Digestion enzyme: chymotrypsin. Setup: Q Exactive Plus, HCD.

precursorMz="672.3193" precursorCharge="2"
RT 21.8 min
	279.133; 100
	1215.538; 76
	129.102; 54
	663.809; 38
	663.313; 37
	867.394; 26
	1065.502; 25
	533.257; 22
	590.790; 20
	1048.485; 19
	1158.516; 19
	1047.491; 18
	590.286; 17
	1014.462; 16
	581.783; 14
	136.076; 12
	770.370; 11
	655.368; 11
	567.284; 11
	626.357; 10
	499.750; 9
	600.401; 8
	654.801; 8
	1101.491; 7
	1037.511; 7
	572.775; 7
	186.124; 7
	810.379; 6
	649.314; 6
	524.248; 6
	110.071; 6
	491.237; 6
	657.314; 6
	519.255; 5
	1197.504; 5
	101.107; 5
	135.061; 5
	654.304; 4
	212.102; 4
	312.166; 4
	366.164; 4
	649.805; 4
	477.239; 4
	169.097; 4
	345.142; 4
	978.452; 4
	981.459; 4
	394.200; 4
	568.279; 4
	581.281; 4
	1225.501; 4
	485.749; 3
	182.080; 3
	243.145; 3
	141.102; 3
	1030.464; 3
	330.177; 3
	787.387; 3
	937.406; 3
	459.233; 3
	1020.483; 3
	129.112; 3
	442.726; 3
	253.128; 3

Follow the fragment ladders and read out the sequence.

A precursor at m/z 672.3193 with charge 2+ means a neutral mass of 1342.624 Da.

y fragments, read from the C-terminus, starting with one water and one proton (19.018):
y1 182.080: +163.062 = Y
y2 279.133: +97.053 = P
y3 366.164: +87.031 = S
y(n) 810.379: +444.215 = an unread stretch
y(n) 867.394: +57.015 = G
y(n) 1014.462: +147.068 = F
y(n) 1101.491: +87.029 = S
y(n) 1158.516: +57.025 = G
y(n) 1215.538: +57.022 = G
Whole peptide (MH+) minus the last y ion: 128.09 = K

b series from the N-terminal end, starting value H+ (1.007):
b2 186.124: +185.117 = a gap that could be G + K
b3 243.145: +57.021 = G
b4 330.177: +87.032 = S
b(n) 1065.502: +735.325 = an unread stretch
From the final b ion to the whole peptide (MH+ minus water): 260.12 = a gap that could be L/I + M(+15.99), or P + Y

So far the sequence reads KGGSFG<gap 444.215>SPY, with masses in place of the unread parts.

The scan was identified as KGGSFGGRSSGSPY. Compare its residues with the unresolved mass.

- GRSSG: calculated 444.208, observed 444.215
Total: 1342.627 Da calculated, 1342.624 Da from the precursor.

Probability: 99%
Peak assignments: a(1) 101.107, imm R 129.112, imm Y 136.076, b(2)-NH3 169.097, y(1) 182.080, b(2) 186.124, b(3) 243.145, y(2) 279.133, b(4)-H2O 312.166, b(4) 330.177, y(3) 366.164, b(5)-H2O 459.233, b(12)-H2O²⁺ 524.248, b(12)²⁺ 533.257, b(13)-H2O²⁺ 572.775, b(13)²⁺ 581.783, precursor-H2O²⁺ 663.313, precursor-NH3²⁺ 663.809, y(8) 810.379, y(9) 867.394, y(10) 1014.462, a(12) 1037.511, b(12)-H2O 1047.491, b(12)-NH3 1048.485, b(12) 1065.502, y(11) 1101.491, y(12) 1158.516, y(13) 1215.538